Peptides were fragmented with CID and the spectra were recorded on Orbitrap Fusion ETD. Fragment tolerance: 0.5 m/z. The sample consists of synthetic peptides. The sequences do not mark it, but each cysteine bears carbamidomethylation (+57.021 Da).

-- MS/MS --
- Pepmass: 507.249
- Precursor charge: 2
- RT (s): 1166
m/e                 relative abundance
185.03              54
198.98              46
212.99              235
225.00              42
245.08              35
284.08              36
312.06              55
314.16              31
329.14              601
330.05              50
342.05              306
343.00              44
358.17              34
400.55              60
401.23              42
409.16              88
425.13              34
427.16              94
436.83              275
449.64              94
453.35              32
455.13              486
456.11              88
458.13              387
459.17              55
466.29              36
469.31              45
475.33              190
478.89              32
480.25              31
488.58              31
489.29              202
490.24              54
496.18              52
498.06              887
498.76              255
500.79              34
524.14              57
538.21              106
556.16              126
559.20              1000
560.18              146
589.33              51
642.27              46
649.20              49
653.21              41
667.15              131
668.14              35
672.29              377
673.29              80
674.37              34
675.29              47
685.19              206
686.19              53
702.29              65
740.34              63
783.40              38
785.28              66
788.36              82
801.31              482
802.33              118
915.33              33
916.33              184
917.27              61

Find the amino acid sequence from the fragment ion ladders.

Precursor (2+) at m/z 507.249: neutral mass 1012.483 Da.

The y series is read from the C-terminus and starts from water plus a proton (19.018):
y(n) 329.14: +310.12 = maybe F + Y, or M(+15.99) + Y; order not shown
y(n) 458.13: +128.99 = E
y(n) 559.20: +101.07 = T
y(n) 672.29: +113.09 = L/I
y(n) 801.31: +129.02 = E
y(n) 916.33: +115.02 = D
Step from the last y ion to MH+: 97.16 = P

b ladder (N-terminus first), start = proton (1.007):
b2 212.99: +211.98 = maybe D + P, or L/I + V; order not shown
b3 342.05: +129.06 = E
b4 455.13: +113.08 = L/I
b5 556.16: +101.03 = T
b6 685.19: +129.03 = E
From the final b ion to the full peptide (MH+, water subtracted): 310.29 = maybe F + Y, or M(+15.99) + Y; order not shown

From these steps alone: PDELTE[310.12 Da]. Any L could be I.

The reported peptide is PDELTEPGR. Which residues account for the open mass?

310.12 Da is PGR, whose residues add up to 310.175.
Its calculated mass is 1012.483 Da, and the precursor gives 1012.483.

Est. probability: 99%
Annotation: {"y5": 559.20, "precursor-H2O 2+": 498.06, "y3": 329.14, "b4": 455.13, "y7": 801.31, "y4": 458.13, "y6": 672.29, "b3": 342.05, "b2": 212.99, "b6": 685.19, "y8": 916.33, "y5 isotope": 560.18, "b6-H2O": 667.15, "b5": 556.16, "y7 isotope": 802.33, "b5-H2O": 538.21, "y8-H2O 2+": 449.64, "a4": 427.16, "b4 isotope": 456.11, "y6 isotope": 673.29, "y8 isotope": 917.27, "y3-NH3": 312.06, "y4 isotope": 459.17, "a2": 185.03, "b6 isotope": 686.19, "y7-H2O": 783.40, "b6-H2O isotope": 668.14}